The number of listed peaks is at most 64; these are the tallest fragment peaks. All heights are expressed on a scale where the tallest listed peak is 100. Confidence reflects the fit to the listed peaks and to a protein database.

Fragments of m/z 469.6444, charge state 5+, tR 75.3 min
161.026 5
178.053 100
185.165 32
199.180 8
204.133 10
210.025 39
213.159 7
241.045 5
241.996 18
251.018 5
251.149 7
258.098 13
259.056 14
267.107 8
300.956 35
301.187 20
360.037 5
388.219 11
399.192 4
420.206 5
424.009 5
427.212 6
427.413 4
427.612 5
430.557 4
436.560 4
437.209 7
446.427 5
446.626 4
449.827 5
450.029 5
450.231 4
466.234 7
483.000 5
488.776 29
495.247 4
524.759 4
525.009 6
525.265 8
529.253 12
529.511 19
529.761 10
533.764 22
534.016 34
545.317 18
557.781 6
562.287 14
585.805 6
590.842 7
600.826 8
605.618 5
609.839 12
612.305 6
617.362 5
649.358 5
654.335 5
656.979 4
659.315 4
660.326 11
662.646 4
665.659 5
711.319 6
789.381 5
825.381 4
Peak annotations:
- y2, 204.133
- y3, 301.187
- y4, 388.219
- y6, 612.305
- y11^2, 585.805
- y12^2, 654.335
- y12^3, 436.560
- y18^3, 665.659
- y19^5, 427.212
- y20^5, 449.827
- b2, 213.159
- b6, 649.358
- a2, 185.165
- p-NH3^5, 466.234
- y19^5 iso1, 427.413
- y19^5 iso2, 427.612
- y20^5 iso1, 450.029
- y20^5 iso2, 450.231
Possible peptides: {"VLHEGLHNHHTEKSLSHSPGK": 0.90}
Modifications: none | Chemical formula: C101H158N34O31 | Backbone bonds with an ion: 10 of 20 | Termini: one end was not made by the enzyme

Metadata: Species listed for the study: Homo sapiens and Mus musculus. The proteins underwent trypsin digestion. Analysis was carried out on Q Exactive.